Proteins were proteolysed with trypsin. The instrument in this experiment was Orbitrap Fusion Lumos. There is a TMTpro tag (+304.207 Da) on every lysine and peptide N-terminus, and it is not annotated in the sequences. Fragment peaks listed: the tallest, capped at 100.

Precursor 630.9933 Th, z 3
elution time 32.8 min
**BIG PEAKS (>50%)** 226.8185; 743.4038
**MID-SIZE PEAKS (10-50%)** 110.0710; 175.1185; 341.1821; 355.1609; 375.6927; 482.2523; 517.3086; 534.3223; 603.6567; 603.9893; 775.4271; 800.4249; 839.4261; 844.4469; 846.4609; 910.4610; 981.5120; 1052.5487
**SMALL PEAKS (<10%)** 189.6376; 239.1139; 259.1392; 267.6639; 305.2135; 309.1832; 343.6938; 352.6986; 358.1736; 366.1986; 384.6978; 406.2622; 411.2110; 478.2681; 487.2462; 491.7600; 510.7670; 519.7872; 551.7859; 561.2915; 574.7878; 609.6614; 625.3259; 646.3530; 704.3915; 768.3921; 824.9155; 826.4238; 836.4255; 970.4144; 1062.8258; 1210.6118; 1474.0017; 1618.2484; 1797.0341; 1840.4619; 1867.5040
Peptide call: TQM[Oxidation]SAAHTPEQITR [very strong, 99%]
Modified residues: oxidation on M3
Calculated mass: 1889.9590 Da
Mass error: -0.5 ppm
Explained intensity: 59%
Bond coverage: 11 of 13
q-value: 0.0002
Order not shown by the fragments: Q11-T13
Peak labels:
| m/z | ion |
|---|---|
| 175.12 | y1 +R |
| 517.31 | y4 +QIT |
| 646.35 | y5 +E |
| 743.40 | y6 +P |
| 844.45 | y7 +T |
| 981.51 | y8 +H |
| 1052.55 | y9 +A |
| 1210.61 | y11 +SA |
| 406.26 | b1 +T |
| 534.32 | b2 +Q |
| 768.39 | b4 +M[Oxidation]S |
| 839.43 | b5 +A |
| 910.46 | b6 +A |
| 574.79 | b8^2 +HT |
| 259.14 | y2-NH3 |
| 482.25 | y8-H2O^2 |
| 704.39 | b4-CH4SO |
| 775.43 | b5-CH4SO |
| 846.46 | b6-CH4SO |
| 609.66 | p-CH4SO^3 |
| 239.11 | int HT |
| 355.16 | int PEQ |
| 110.07 | Imm-H |
| 305.21 | whole tag |